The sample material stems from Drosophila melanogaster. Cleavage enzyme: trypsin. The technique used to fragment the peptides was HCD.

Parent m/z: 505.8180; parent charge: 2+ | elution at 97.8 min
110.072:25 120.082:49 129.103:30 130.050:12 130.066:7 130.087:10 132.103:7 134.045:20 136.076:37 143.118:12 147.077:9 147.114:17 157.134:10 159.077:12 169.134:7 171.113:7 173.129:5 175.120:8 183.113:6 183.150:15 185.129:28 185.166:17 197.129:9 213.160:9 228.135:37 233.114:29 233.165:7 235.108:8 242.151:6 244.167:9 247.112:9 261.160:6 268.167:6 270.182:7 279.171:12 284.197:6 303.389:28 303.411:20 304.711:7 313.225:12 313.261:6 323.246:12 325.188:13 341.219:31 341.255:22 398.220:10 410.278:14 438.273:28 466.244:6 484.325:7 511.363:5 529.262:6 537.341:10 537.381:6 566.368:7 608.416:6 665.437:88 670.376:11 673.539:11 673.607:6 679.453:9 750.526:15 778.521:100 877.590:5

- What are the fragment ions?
  134.05 y1, 233.11 y2, 670.38 y7, 341.26 b3, 537.38 b5, 608.42 b6, 304.71 b6++, 665.44 b7, 778.52 b8, 877.59 b9, 323.25 b3-H2O, 313.26 a3, 750.53 a8, 228.14 internal VAG, 242.15 internal AGL, 268.17 internal PVA, 270.18 internal GLV, 325.19 internal PVAG, 341.22 internal VAGL, 438.27 internal PVAGL, 537.34 internal PVAGLV

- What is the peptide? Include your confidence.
  * KLVPVAGLVD: 99%

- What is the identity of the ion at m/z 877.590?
  m/z 877.590 is due to b9, that is, the first 9 residues (KLVPVAGLV), charge 1+.